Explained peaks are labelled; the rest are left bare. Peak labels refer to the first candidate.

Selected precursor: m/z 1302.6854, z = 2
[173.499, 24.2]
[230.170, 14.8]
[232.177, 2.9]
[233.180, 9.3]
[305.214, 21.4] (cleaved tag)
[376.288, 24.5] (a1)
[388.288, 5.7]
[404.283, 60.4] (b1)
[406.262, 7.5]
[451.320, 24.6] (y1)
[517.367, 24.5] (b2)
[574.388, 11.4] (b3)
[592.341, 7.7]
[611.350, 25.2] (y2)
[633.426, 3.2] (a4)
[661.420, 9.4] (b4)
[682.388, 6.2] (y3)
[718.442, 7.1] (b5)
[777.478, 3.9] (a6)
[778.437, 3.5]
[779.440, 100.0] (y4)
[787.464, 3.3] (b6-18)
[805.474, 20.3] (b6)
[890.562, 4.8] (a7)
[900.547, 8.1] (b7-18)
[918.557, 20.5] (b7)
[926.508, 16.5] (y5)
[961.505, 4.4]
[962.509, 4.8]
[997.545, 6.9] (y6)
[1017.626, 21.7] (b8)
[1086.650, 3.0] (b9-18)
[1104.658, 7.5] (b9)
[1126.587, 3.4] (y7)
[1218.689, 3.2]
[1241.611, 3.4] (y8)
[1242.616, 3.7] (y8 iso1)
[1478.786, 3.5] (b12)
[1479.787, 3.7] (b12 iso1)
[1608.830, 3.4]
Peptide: (tmtpro)-VLGSGSLVSMQDEAFPAC(cam)K(tmtpro) (99%)
Modified residues: a TMTpro tag on the N-terminus, carbamidomethylation on C18 and a TMTpro tag on K19
Theoretical neutral mass: 2603.3584 Da
Precursor mass error: -0.8 ppm
Share of listed intensity explained: 83%
Bonds covered: 17 of 18
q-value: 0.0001
Source protein: Microtubule-associated protein 1S (Map1s, P0C5W1)
Species: Rattus norvegicus
Observed mass: 2603.356 Da
Residues whose order the peaks leave open: M10-Q11

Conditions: Sample: Rattus norvegicus. The sample: material: whole brain. Cleaved with trypsin. Spectra from Orbitrap Fusion, fragmentation method HCD.